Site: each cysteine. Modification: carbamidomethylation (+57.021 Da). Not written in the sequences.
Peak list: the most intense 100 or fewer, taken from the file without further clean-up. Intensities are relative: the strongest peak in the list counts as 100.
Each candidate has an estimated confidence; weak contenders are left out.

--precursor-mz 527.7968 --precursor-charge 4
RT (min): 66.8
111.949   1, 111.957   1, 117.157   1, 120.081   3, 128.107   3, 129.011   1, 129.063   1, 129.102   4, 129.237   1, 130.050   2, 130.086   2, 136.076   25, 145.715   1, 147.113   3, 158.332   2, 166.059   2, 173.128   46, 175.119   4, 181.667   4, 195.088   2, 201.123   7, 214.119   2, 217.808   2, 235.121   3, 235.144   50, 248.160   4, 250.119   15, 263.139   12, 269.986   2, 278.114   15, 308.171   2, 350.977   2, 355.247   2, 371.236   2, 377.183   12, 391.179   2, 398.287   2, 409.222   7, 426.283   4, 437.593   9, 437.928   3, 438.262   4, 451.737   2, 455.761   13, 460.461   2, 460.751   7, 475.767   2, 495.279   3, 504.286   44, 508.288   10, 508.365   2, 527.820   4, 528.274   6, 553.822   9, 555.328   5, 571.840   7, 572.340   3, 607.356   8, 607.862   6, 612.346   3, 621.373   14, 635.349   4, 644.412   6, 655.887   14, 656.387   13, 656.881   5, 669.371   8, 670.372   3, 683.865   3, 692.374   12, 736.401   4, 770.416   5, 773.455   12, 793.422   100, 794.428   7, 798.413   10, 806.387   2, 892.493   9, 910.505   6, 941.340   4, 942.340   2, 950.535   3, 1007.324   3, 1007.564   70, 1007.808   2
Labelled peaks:
655.887	y13²⁺
656.387	y13²⁺ M+1
798.413	b8
437.593	y13³⁺
607.356	y12²⁺
669.371	b7
571.840	y11²⁺
201.123	y4-NH3²⁺
607.862	y12²⁺ M+1
770.416	a8
555.328	b5
438.262	y13³⁺ M+2
248.160	y2
426.283	b4
129.102	y1-H2O
120.081	b2-NH3²⁺
572.340	y11²⁺ M+1
437.928	y13³⁺ M+1
612.346	b6
147.113	y1
670.372	b7 M+1
355.247	b3
398.287	a4
130.086	y1-NH3
Possible sequences:
* RVVAEGGEPAAGRPVLMGITK	0.90
Monoisotopic mass: 2107.1572 Da | Precursor error: +0.4 ppm | Share of listed intensity explained: 18% | Cleavages seen: 10 of 20 | Protein match: DNA-directed RNA polymerase subunit beta' (rpoC, P9WGY7) | Organism: Mycobacterium tuberculosis | Measured neutral mass: 2107.158 Da | Order taken from the database: R1-V3, A11-I19
Further peaks fit a co-eluting peptide: YVGDLVAYR, 2+, precursor 528.28. Ions: y1 175.119, b2 263.139, y3 409.222, y4 508.288, y5 621.373, y6 736.401, y7 793.422, y8 892.493

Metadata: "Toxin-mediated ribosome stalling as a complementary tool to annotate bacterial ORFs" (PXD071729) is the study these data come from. Organism of origin: Mycobacterium tuberculosis H37Rv. enzyme=trypsin. Data were collected on Orbitrap Eclipse.